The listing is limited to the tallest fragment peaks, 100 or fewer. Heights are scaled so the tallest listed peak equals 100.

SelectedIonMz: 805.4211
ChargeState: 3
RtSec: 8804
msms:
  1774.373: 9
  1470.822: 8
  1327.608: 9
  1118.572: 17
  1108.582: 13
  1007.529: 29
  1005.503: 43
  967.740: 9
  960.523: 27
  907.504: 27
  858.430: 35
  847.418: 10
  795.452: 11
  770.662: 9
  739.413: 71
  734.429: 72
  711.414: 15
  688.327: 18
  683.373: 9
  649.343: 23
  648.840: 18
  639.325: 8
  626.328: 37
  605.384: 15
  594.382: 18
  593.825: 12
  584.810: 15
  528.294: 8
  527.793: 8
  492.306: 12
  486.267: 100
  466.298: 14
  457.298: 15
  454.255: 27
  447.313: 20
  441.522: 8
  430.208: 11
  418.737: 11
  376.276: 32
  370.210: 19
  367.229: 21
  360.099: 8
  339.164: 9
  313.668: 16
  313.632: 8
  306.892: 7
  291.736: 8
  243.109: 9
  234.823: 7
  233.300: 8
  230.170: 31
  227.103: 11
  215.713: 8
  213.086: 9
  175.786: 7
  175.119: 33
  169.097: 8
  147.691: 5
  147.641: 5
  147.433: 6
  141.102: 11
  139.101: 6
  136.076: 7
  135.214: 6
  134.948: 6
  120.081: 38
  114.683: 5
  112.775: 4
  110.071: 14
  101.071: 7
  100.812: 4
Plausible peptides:
* (+229.16)-HVC(+57.02)LPAFNQLFGLSDPVDR - confident, 99%
Mods: a TMT 6/10/11-plex tag on the N-terminus and carbamidomethylation on C3 | Bonds covered: 14 of 18 | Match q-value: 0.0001 | Protein match: PPM-type phosphatase domain-containing protein (PPM1F, A0ABI8A8B7) | Protein's organism: Felis catus | Precursor neutral mass: 2413.241 Da
Assignments: 175.119 (y1), 486.267 (y4), 688.327 (y6), 858.430 (y8), 1005.503 (y9), 367.229 (b1), 466.298 (b2), 626.328 (b3), 313.668 (b3++), 739.413 (b4), 370.210 (b4++), 418.737 (b5++), 907.504 (b6), 454.255 (b6++), 527.793 (b7++), 584.810 (b8++), 648.840 (b9++), 711.414 (a4), 141.102 (internal PA-CO), 169.097 (internal PA), 213.086 (internal DP), 243.109 (internal NQ), 430.208 (internal PAFN), 101.071 (imm(Q)), 110.071 (imm(H)), 120.081 (imm(F)), 230.170 (whole tag), 528.294 (b7++ isotope), 649.343 (b9++ isotope)

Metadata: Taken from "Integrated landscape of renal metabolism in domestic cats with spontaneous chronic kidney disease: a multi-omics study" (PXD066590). Sample from Felis catus. Sample conditions: material: kidney medulla. Proteolytic enzyme: trypsin. Source instrument: Orbitrap Fusion Lumos.